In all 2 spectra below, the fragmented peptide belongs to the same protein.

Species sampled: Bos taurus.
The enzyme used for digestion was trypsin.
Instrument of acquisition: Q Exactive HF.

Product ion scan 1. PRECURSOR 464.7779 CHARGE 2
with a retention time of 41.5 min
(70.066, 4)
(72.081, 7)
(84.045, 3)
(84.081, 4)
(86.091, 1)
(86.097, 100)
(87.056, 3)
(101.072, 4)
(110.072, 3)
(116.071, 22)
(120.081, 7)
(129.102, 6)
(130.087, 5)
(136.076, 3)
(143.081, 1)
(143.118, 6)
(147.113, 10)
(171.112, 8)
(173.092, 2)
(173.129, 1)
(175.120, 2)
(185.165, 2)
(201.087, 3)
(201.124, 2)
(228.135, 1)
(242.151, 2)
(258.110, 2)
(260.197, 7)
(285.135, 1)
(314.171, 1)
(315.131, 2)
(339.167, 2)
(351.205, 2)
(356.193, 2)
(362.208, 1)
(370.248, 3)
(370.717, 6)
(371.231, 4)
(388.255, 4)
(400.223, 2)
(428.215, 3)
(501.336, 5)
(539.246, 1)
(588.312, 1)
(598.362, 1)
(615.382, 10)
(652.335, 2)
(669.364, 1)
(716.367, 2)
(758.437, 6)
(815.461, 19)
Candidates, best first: {"LGE[+14.0157]NLQLK": 0.90}
Peak annotations: 147.113 y1; 260.197 y2; 388.255 y3; 501.336 y4; 615.382 y5; 758.437 y6; 815.461 y7; 171.112 b2; 314.171 b3; 428.215 b4; 129.102 y1-H2O; 130.087 y1-NH3; 371.231 y3-NH3; 370.717 y6-H2O(2+); 652.335 b6-NH3; 143.118 a2; 173.092 int(GE[+14.0157]-CO); 201.087 int(GE[+14.0157]); 228.135 int(NL); 242.151 int(LQ); 258.110 int(E[+14.0157]N); 315.131 int(GE[+14.0157]N); 356.193 int(NLQ); 84.045 Q-NH3 immonium; 84.081 K-NH3 immonium; 86.097 L/I immonium; 87.056 N immonium; 101.072 Q immonium

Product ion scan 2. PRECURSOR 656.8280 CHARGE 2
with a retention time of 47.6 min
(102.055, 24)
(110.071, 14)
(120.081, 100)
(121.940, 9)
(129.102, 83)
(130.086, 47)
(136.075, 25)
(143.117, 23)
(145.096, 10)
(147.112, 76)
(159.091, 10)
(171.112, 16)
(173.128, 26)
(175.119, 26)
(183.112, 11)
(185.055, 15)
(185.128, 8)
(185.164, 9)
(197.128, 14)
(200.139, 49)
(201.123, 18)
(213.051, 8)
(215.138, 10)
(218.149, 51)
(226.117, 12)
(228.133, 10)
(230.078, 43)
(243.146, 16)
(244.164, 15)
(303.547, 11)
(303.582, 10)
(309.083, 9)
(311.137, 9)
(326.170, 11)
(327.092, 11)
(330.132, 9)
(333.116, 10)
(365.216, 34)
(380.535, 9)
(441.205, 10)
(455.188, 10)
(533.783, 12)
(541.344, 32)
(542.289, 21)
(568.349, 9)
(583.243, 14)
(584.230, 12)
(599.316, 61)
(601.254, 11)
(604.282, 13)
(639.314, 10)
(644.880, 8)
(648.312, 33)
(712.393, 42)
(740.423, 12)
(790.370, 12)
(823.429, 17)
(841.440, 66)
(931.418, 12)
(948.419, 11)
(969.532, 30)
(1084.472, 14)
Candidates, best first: {"DNNKELSFFAK": 0.99}
Peak annotations: 147.112 y1; 218.149 y2; 365.216 y3; 599.316 y5; 712.393 y6; 841.440 y7; 969.532 y8; 542.289 y9(2+); 230.078 b2; 601.254 b5; 129.102 y1-H2O; 130.086 y1-NH3; 200.139 y2-H2O; 201.123 y2-NH3; 823.429 y7-H2O; 533.783 y9-NH3(2+); 213.051 b2-NH3; 327.092 b3-NH3; 455.188 b4-NH3; 583.243 b5-H2O; 584.230 b5-NH3; 931.418 b8-NH3; 648.312 parent-NH3(2+); 243.146 int(NK); 102.055 E immonium; 120.081 F immonium

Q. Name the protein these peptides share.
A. Isocitrate dehydrogenase [NADP] cytoplasmic (IDH1, Q9XSG3).

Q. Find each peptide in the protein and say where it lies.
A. DNNKELSFFAK (347-357), LGENLQLK (401-408).

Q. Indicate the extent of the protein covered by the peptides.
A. 19 of 414 amino acid residues (5%).